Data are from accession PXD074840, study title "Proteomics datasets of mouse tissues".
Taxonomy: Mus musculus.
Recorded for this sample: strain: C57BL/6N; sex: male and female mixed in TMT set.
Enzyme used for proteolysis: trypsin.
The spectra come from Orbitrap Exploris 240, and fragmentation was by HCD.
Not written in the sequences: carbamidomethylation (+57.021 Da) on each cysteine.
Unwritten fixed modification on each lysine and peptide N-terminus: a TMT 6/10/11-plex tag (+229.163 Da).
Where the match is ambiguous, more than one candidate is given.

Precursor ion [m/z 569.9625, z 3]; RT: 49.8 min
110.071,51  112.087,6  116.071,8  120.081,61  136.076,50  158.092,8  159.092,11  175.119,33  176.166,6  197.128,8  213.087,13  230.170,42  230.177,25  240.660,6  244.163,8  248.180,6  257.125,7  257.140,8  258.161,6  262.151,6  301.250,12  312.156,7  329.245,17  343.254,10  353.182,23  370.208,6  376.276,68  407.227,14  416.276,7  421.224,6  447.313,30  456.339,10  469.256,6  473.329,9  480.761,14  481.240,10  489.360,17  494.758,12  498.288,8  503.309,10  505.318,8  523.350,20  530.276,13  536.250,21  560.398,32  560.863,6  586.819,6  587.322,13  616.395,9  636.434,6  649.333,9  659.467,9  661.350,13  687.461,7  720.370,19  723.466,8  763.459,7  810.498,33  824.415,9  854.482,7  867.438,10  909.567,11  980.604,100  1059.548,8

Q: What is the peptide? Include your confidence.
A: REYYFAITMER
Confidence: 99%

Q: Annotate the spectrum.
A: 175.12 y1, 536.25 y4, 649.33 y5, 720.37 y6, 867.44 y7, 258.16 b2^2, 421.22 b4^2, 494.76 b5^2, 1059.55 b6, 530.28 b6^2, 586.82 b7^2, 158.09 y1-NH3, 498.29 b2-NH3, 661.35 b3-NH3, 824.42 b4-NH3, 112.09 Imm-R-NH3, 120.08 Imm-F, 136.08 Imm-Y, 230.17 intact tag